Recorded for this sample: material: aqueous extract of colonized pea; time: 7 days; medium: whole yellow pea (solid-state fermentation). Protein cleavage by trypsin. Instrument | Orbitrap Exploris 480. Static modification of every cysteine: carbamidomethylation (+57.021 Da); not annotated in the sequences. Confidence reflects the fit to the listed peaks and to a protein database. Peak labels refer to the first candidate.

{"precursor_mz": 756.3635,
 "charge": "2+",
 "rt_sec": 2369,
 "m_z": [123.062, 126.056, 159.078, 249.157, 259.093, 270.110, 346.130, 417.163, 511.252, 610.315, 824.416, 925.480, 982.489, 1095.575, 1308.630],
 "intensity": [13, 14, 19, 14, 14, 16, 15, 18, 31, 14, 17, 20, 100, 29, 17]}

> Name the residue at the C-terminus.
K, that is, lysine.

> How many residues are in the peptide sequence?
It has 14 residues.

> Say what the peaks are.
511.252 y(4), 610.315 y(5) +V, 824.416 y(7) +DV, 925.480 y(8) +T, 982.489 y(9) +G, 1095.575 y(10) +L, 159.078 b(2) +AS, 417.163 b(4) +EE, 270.110 b(3)-H2O, 259.093 internal EE

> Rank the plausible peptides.
ASEELGTDVVYNSK (firm, 99%)

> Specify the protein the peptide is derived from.
DNA, SC113 (AO090120000014, Q2U711, Aspergillus oryzae), residues 244 to 257.

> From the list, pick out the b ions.
b2 and b4.

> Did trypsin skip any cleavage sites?
No, none.

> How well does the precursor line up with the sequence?
Error -1.8 ppm vs. calculated m/z 756.3648.